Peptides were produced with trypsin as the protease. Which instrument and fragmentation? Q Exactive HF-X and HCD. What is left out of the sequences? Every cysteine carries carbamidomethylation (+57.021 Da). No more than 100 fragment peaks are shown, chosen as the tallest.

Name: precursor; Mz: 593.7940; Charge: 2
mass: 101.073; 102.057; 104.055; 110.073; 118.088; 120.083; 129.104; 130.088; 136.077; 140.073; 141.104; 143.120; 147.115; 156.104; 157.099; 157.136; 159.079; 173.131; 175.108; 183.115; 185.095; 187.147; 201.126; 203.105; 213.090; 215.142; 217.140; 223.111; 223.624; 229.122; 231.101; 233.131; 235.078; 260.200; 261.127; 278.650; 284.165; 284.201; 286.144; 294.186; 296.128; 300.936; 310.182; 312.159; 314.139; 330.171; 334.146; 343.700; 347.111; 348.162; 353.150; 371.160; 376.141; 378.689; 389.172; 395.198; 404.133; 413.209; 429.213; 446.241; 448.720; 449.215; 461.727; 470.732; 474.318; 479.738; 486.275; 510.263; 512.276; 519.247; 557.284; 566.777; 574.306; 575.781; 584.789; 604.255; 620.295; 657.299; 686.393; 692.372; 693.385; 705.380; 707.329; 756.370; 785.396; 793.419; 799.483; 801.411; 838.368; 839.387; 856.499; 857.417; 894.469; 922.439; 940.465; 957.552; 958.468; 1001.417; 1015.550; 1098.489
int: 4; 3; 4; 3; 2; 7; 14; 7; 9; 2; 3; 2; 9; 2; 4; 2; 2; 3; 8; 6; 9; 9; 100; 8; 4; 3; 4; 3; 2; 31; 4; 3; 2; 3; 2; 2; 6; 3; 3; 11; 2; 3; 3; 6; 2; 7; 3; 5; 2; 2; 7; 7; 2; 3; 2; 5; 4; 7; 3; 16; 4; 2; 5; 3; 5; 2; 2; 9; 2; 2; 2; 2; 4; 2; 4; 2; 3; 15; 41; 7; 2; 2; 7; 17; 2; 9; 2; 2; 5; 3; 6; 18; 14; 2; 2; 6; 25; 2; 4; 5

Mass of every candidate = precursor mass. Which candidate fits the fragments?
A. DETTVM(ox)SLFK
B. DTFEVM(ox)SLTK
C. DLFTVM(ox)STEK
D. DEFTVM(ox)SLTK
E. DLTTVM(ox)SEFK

Result: E, DLTTVM(ox)SEFK.

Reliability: 0.99
Marked peaks: imm. E (102.057), imm. M (104.055), imm. F (120.083), y1-H2O (129.104), y1-NH3 (130.088), y1 (147.115), internal-TT-CO (175.108), internal-TT-H2O (185.095), internal-LT-CO (187.147), a2 (201.126), internal-TT (203.105), internal-LT (215.142), b2 (229.122), internal-M(ox)S (235.078), y2 (294.186), b3-H2O (312.159), b3 (330.171), internal-VM(ox)S (334.146), internal-TVM(ox) (348.162), y6^2 (378.689), b4-H2O (413.209), y7^2 (429.213), internal-TTVM(ox) (449.215), y8-H2O^2 (470.732), y8^2 (479.738), y4 (510.263), b5-H2O (512.276), prec-H2O^2 (584.789), y5 (657.299), y6-CH4SO (692.372), y6 (756.370), y7-CH4SO (793.419), y7 (857.417), y8-CH4SO (894.469), y8-H2O (940.465), y8 (958.468)